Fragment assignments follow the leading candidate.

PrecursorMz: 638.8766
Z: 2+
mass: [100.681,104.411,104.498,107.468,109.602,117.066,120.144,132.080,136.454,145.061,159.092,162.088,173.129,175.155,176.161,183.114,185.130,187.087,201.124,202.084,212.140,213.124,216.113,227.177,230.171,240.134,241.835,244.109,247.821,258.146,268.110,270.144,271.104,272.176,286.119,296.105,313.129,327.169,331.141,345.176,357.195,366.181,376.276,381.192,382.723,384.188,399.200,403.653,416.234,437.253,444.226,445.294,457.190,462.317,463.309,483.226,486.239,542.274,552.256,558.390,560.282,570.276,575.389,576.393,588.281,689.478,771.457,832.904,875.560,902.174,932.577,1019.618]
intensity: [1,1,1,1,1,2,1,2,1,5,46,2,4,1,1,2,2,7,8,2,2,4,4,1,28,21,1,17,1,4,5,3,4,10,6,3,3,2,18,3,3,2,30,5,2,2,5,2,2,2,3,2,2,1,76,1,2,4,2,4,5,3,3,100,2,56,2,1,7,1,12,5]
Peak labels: {"y1 +K(tmt)": 376.276, "y2 +S": 463.309, "y3 +L": 576.393, "y4 +I": 689.478, "y5 +W": 875.560, "y6 +G": 932.577, "y7 +S": 1019.618, "b2 +GS": 145.061, "b3 +L": 258.146, "b4 +S": 345.176, "b6 +GW": 588.281, "y2-H2O": 445.294, "y3-H2O": 558.390, "b3-H2O": 240.134, "b4-H2O": 327.169, "b5-H2O": 384.188, "b6-H2O": 570.276, "a2": 117.066, "a6": 560.282, "internal-SL-CO": 173.129, "internal-SL-H2O": 183.114, "internal-SL": 201.124, "internal-GW-CO": 216.113, "internal-IL": 227.177, "internal-GW": 244.109, "internal-SGW-H2O": 313.129, "internal-SGW": 331.141, "internal-GWI": 357.195, "internal-LSGW": 444.226, "immonium W": 159.092, "tag ion": 230.171}
Rank 1: GSLSGWILSK(tmt)
Reliability: 0.99
Modified residues: a TMT 6/10/11-plex tag on K10; Theoretical neutral mass: 1275.7390 Da; Precursor error: -0.3 ppm; Cleavages seen: 8 of 9; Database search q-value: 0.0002; Protein: Calnexin (Canx, P35564); Protein positions: 79-88; Taxon: Mus musculus; Observed mass: 1275.739 Da; Order not fixed by the main ion series: G1-S2

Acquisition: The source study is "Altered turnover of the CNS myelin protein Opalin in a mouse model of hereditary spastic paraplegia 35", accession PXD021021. Source species: Mus musculus. Experimental condition: material: brain myelin; mixed conditions: wild type and FA2H knockout at 6, 13 and 17 months. The digesting enzyme was trypsin. Source instrument: LTQ Orbitrap Velos. Peaks come from MaxQuant's processed lists, in which most multiply charged fragments are given as 1+.